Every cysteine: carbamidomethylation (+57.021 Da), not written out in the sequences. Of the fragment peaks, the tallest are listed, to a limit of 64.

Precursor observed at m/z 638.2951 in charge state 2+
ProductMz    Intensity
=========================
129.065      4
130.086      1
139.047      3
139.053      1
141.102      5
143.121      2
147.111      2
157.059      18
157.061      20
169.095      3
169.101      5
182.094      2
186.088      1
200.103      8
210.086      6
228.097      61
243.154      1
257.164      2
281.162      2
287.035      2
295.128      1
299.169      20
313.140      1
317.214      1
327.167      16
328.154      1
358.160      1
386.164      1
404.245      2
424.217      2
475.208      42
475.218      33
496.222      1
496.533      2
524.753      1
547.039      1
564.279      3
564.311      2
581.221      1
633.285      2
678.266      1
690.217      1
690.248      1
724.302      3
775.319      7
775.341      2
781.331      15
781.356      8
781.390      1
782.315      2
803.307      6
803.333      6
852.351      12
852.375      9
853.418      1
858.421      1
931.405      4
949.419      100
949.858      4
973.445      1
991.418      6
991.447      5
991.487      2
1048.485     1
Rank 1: (+42.01)-GGAVPAGCCSGIK - 85%; or something else - 15%
Chemical formula: C51H86N16O18S2; Bonds covered: 10 of 12; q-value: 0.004; Observed mass: 1274.576 Da; Residues whose order the peaks leave open: G1-G2, G11-I12
Assigned peaks:
mz,ion
147.111,y1
317.214,y3
404.245,y4
564.279,y5
724.302,y6
781.331,y7
852.375,y8
949.419,y9
475.218,y9 2+
1048.485,y10
524.753,y10 2+
157.061,b2
228.097,b3
327.167,b4
424.217,b5
130.086,y1-NH3
931.405,y9-H2O
139.053,b2-H2O
210.086,b3-H2O
129.065,a2
200.103,a3
299.169,a4
141.102,int PA-CO
169.095,int PA

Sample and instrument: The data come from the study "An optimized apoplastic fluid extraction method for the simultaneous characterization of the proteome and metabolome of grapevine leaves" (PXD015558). The sample was sourced from Vitis vinifera. Experimental condition: material: leaf apoplastic fluid; extract: apoplastic proteins, methanol/ammonium acetate precipitated, in-gel trypsin digest. Proteolysis: trypsin. The experiment used TripleTOF 6600 as its mass spectrometer.